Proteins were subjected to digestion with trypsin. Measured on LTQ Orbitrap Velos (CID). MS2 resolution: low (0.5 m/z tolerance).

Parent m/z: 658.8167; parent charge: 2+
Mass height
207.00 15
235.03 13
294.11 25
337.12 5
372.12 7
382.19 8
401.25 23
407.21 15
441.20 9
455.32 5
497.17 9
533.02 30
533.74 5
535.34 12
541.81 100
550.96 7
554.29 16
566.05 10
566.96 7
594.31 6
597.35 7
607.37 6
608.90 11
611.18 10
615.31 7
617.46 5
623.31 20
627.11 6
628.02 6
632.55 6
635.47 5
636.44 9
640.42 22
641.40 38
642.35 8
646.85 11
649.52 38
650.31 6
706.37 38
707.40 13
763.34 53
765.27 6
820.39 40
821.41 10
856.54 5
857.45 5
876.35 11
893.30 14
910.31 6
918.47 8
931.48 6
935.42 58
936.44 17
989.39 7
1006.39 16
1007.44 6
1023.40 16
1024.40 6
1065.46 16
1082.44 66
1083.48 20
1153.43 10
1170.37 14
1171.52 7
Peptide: AYFDNGNQIFK
Match confidence: 0.99
Theoretical neutral mass: 1315.6197 Da
Precursor mass error: -0.6 ppm
Backbone bonds with an ion: 9 of 10
Order not fixed by the main ion series: G6-N7
Ion assignments: 294.11 (y2 +FK), 407.21 (y3 +I), 535.34 (y4 +Q), 706.37 (y6 +GN), 820.39 (y7 +N), 935.42 (y8 +D), 1082.44 (y9 +F), 541.81 (y9^2+), 623.31 (y10^2+ +Y), 235.03 (b2 +AY), 382.19 (b3 +F), 497.17 (b4 +D), 611.18 (b5 +N), 910.31 (b8 +GNQ), 1023.40 (b9 +I), 1170.37 (b10 +F), 918.47 (y8-NH3), 1065.46 (y9-NH3), 594.31 (b5-NH3), 765.27 (b7-NH3), 893.30 (b8-NH3), 1006.39 (b9-NH3), 1153.43 (b10-NH3), 207.00 (a2), 649.52 (precursor-H2O^2+), 707.40 (y6 13C), 821.41 (y7 13C), 936.44 (y8 13C), 1007.44 (b9-NH3 13C), 1024.40 (b9 13C), 1083.48 (y9 13C), 1171.52 (b10 13C)